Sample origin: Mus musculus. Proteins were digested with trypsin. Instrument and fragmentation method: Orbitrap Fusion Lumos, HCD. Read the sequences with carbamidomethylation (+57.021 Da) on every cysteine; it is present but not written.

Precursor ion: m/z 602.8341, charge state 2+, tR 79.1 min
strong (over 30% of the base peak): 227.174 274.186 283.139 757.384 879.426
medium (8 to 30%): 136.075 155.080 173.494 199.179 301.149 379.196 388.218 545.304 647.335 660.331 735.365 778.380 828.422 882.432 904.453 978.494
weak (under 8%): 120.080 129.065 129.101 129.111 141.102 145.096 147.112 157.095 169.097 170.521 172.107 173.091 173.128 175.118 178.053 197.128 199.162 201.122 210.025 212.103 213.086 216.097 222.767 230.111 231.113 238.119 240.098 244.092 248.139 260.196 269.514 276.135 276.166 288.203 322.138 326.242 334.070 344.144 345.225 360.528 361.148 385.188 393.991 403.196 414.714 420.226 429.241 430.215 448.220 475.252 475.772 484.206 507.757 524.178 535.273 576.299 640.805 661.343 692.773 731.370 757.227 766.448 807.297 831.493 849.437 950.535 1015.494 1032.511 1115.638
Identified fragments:
147.112,y1 +K
388.218,y4 +PGS
475.252,y5 +S
576.299,y6 +T
647.335,y7 +A
778.380,y8 +M
879.426,y9 +T
978.494,y10 +V
227.174,b2 +IL
326.242,b3 +V
129.101,y1-H2O
199.179,a2
Call: ILVTMATSPGSK
Conf.: confident, 99%
Mods: none | Calculated monoisotopic mass: 1203.6533 Da | Explained intensity: 26% | Cleavages seen: 8 of 11 | From protein: Signaling lymphocytic activation molecule (Slamf1, Q9QUM4) | Residues: 63-74 | Neutral mass: 1203.654 Da | Residues whose order the peaks leave open: P9-S11
Likely also present: ATQFPDGVDVR [z=2] - b2 173.091, y1 175.118, y2 274.186, b3 301.149, b4 448.220, y5 545.304, y6 660.331, y7 757.384, y8 904.453, y9 1032.511